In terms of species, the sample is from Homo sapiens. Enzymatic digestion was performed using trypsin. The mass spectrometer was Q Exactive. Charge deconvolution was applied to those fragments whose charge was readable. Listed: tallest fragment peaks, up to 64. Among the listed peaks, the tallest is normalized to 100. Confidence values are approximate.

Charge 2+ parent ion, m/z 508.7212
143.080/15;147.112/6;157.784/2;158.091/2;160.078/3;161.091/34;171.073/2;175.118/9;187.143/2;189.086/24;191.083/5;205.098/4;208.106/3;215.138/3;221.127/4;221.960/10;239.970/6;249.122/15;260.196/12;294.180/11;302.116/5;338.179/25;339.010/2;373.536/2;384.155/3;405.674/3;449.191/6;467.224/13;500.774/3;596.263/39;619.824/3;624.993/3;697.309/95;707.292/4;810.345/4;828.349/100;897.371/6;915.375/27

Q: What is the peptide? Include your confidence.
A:
1. TSMTEEYR | secure

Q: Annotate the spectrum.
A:
- 158.09: y1-NH3
- 161.09: a2
- 171.07: b2-H2O
- 175.12: y1
- 189.09: b2
- 302.12: b3-H2O
- 338.18: y2
- 405.67: y6-H2O++
- 449.19: y7-H2O++
- 467.22: y3
- 596.26: y4
- 697.31: y5
- 810.35: y6-H2O
- 828.35: y6
- 897.37: y7-H2O
- 915.38: y7

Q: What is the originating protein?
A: Far upstream element-binding protein 2 (KHSRP, Q92945), residues 143 to 150.

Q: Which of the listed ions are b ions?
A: b2.

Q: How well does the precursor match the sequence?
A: Computed m/z 508.7213, giving -0.2 ppm error.

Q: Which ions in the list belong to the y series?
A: y1, y2, y3, y4, y5, y6 and y7.